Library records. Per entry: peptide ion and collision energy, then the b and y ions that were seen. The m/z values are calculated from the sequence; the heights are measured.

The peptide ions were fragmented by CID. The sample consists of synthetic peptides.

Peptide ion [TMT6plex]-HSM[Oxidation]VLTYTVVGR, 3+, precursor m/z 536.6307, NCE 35
175.119 | 3.8 y1,
215.642 | 1.3 y4²⁺,
227.634 | 2.5 b2²⁺,
232.140 | 6.3 y2,
266.166 | 1.3 y5²⁺,
301.152 | 40.5 b3²⁺,
331.209 | 29.1 y3,
347.698 | 3.8 y6²⁺,
350.686 | 100.0 b4²⁺,
367.229 | 7.6 b1,
398.222 | 5.1 y7²⁺,
407.228 | 57.0 b5²⁺,
430.277 | 34.2 y4,
454.261 | 6.3 b2,
457.752 | 29.1 b6²⁺,
504.298 | 10.1 y9²⁺,
589.807 | 11.4 b8²⁺,
601.297 | 10.1 b3,
621.332 | 3.8 y11²⁺,
639.342 | 5.1 b9²⁺,
688.876 | 10.1 b10²⁺,
694.388 | 59.5 y6,
700.365 | 24.0 b4,
717.387 | 5.1 b11²⁺,
795.436 | 88.6 y7,
813.449 | 13.9 b5,
908.520 | 12.7 y8,
914.497 | 6.3 b6,
1007.588 | 3.8 y9

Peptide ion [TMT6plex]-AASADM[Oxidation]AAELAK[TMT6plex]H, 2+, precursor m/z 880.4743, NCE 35
301.207 | 4.0 b1,
372.244 | 4.0 b2,
459.276 | 4.0 b3,
513.335 | 9.0 y2,
530.314 | 3.0 b4,
584.372 | 9.0 y3,
645.341 | 42.0 b5,
697.456 | 15.0 y4,
730.374 | 3.0 y12²⁺,
792.376 | 3.0 b6,
802.940 | 100.0 b12²⁺,
826.498 | 8.0 y5,
863.413 | 5.0 b7,
897.536 | 7.0 y6,
934.450 | 4.0 b8,
968.573 | 6.0 y7,
1063.493 | 7.0 b9,
1115.608 | 21.0 y8,
1176.577 | 7.0 b10,
1230.635 | 2.0 y9,
1247.614 | 6.0 b11,
1301.672 | 2.0 y10,
1388.704 | 5.0 y11,
1459.741 | 3.0 y12,
1604.872 | 3.0 b12

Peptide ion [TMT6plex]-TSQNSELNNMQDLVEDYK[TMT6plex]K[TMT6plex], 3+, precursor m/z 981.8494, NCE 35
331.218 | 5.0 b1,
367.270 | 2.0 y2²⁺,
376.276 | 19.0 y1,
418.250 | 4.0 b2,
448.802 | 100.0 y3²⁺,
506.316 | 16.0 y4²⁺,
546.308 | 10.0 b3,
570.837 | 15.0 y5²⁺,
620.371 | 13.0 y6²⁺,
660.351 | 17.0 b4,
676.913 | 69.0 y7²⁺,
733.534 | 15.0 y2,
734.427 | 21.0 y8²⁺,
747.383 | 15.0 b5,
798.456 | 10.0 y9²⁺,
863.976 | 2.0 y10²⁺,
876.426 | 51.0 b6,
896.597 | 33.0 y3,
920.998 | 13.0 y11²⁺,
989.510 | 22.0 b7,
1011.624 | 23.0 y4,
1034.561 | 25.0 y13²⁺,
1099.082 | 5.0 y14²⁺,
1103.553 | 22.0 b8,
1140.667 | 52.0 y5,
1142.598 | 15.0 y15²⁺,
1199.620 | 9.0 y16²⁺,
1217.596 | 18.0 b9,
1239.735 | 24.0 y6,
1263.649 | 4.0 y17²⁺,
1284.636 | 31.0 b18²⁺,
1307.165 | 22.0 y18²⁺,
1348.636 | 17.0 b10,
1352.819 | 11.0 y7,
1467.846 | 13.0 y8,
1476.695 | 8.0 b11,
1591.722 | 36.0 b12,
1595.905 | 5.0 y9,
1704.806 | 5.0 b13,
1726.945 | 2.0 y10,
1803.874 | 10.0 b14,
1840.988 | 2.0 y11,
1932.917 | 6.0 b15,
1955.031 | 2.0 y12

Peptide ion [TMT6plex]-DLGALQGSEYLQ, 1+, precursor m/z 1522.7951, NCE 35
458.281 | 4.0 b2,
515.303 | 14.0 b3,
586.340 | 25.0 b4,
699.424 | 30.0 b5,
827.482 | 48.0 b6,
884.504 | 18.0 b7,
971.536 | 23.0 b8,
1100.578 | 72.0 b9,
1178.605 | 2.0 y11,
1263.642 | 100.0 b10,
1376.726 | 95.0 b11

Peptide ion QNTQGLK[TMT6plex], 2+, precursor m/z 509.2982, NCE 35
243.109 | 7.0 b2,
337.724 | 5.0 y4²⁺,
344.156 | 7.0 b3,
376.276 | 100.0 y1,
388.247 | 11.0 y5²⁺,
445.269 | 5.0 y6²⁺,
472.215 | 8.0 b4,
489.360 | 22.0 y2,
529.237 | 4.0 b5,
546.381 | 57.0 y3,
642.321 | 14.0 b6,
674.440 | 12.0 y4,
775.488 | 14.0 y5

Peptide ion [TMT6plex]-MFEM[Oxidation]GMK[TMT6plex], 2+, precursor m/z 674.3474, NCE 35
356.190 | 1.0 y4²⁺,
361.211 | 6.0 b1,
376.276 | 100.0 y1,
507.316 | 42.0 y2,
508.279 | 26.0 b2,
564.338 | 51.0 y3,
637.322 | 17.0 b3,
711.373 | 4.0 y4,
784.357 | 16.0 b4,
840.416 | 21.0 y5,
841.379 | 22.0 b5,
972.419 | 59.0 b6,
987.484 | 8.0 y6

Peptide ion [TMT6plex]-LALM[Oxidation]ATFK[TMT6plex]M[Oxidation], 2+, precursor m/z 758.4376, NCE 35
343.254 | 25.0 b1,
414.291 | 25.0 b2,
527.375 | 25.0 b3,
674.411 | 25.0 b4,
675.915 | 100.0 b8²⁺

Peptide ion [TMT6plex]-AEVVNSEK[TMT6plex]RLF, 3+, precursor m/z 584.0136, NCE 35
279.170 | 2.2 y2,
301.207 | 8.9 b1,
396.768 | 100.0 y4²⁺,
430.250 | 28.9 b2,
435.271 | 2.2 y3,
461.290 | 4.4 y5²⁺,
504.806 | 8.9 y6²⁺,
529.318 | 80.0 b3,
561.827 | 11.1 y7²⁺,
611.361 | 8.9 y8²⁺,
628.387 | 28.9 b4,
658.385 | 22.2 b8²⁺,
660.896 | 46.7 y9²⁺,
725.417 | 33.3 y10²⁺,
742.430 | 13.3 b5,
792.529 | 4.4 y4,
829.462 | 6.7 b6,
958.504 | 28.9 b7,
1008.604 | 2.2 y6,
1122.647 | 2.2 y7

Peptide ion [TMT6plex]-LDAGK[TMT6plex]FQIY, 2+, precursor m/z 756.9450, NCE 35
343.254 | 7.0 b1,
458.281 | 44.0 b2,
472.302 | 7.0 b5²⁺,
528.308 | 1.0 y7²⁺,
529.318 | 4.0 b3,
545.837 | 12.0 b6²⁺,
586.340 | 3.0 b4,
609.866 | 100.0 b7²⁺,
666.408 | 66.0 b8²⁺,
927.550 | 3.0 y5,
943.598 | 4.0 b5,
984.572 | 9.0 y6,
1055.609 | 44.0 y7,
1090.666 | 3.0 b6,
1170.636 | 16.0 y8,
1218.725 | 1.0 b7

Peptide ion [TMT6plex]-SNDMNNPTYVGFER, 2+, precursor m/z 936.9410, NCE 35
317.202 | 7.0 b1,
431.245 | 8.0 b2,
451.230 | 3.0 y3,
508.251 | 17.0 y4,
546.272 | 88.0 b3,
607.320 | 22.0 y5,
677.313 | 11.0 b4,
721.822 | 1.0 y12²⁺,
770.383 | 18.0 y6,
778.844 | 4.0 y13²⁺,
791.356 | 20.0 b5,
871.431 | 7.0 y7,
905.398 | 92.0 b6,
968.484 | 52.0 y8,
1002.451 | 4.0 b7,
1082.526 | 15.0 y9,
1103.499 | 13.0 b8,
1196.569 | 18.0 y10,
1266.562 | 22.0 b9,
1327.610 | 100.0 y11,
1365.631 | 21.0 b10,
1422.652 | 5.0 b11,
1442.637 | 5.0 y12,
1556.680 | 7.0 y13,
1569.720 | 2.0 b12,
1698.763 | 15.0 b13